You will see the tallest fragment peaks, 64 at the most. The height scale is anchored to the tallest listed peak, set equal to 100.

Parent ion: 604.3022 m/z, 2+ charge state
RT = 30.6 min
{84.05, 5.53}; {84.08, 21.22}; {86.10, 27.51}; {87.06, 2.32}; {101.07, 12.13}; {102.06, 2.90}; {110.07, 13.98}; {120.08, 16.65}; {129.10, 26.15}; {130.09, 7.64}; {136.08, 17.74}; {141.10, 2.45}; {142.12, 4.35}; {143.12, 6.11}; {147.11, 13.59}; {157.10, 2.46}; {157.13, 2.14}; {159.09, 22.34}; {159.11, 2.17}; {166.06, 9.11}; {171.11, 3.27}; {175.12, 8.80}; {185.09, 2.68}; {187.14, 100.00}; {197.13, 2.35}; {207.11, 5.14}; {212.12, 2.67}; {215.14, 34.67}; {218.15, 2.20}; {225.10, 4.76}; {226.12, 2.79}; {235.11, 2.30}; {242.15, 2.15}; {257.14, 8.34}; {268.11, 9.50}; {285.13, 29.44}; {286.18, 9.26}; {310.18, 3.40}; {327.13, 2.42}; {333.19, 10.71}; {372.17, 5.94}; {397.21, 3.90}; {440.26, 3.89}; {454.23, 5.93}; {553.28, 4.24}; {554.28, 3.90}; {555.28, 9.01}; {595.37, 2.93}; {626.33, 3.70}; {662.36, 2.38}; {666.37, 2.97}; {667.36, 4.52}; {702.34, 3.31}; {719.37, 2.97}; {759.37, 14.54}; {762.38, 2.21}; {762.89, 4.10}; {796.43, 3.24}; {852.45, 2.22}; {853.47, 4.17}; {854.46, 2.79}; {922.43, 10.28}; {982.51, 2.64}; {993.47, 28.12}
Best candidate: TIAYGFTGSYK (99%)
Monoisotopic mass: 1206.5921 Da
Precursor error: -1.9 ppm
Share of listed intensity explained: 61%
Bonds covered: 9 of 10
Source protein: Membrane protein (MXAN_6520, Q1CY80)
Location: 248-258
Precursor neutral mass: 1206.590 Da
Fragment matches: 84.08 imm(K-NH3), 86.10 imm(L/I), 120.08 imm(F), 129.10 y1-H2O, 130.09 y1-NH3, 136.08 imm(Y), 147.11 y1, 187.14 a2, 197.13 b2-H2O, 207.11 AY-CO internal, 215.14 b2, 235.11 AY internal, 286.18 b3, 310.18 y2, 397.21 y3, 454.23 y4, 555.28 y5, 702.34 y6, 759.37 y7, 922.43 y8, 993.47 y9

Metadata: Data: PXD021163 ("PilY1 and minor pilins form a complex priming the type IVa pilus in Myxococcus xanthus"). Sample source (organism): Myxococcus xanthus DK 1622. The sample: strain: DK1622 derivative. Protein digestion was performed with trypsin. Acquisition instrument: Q Exactive.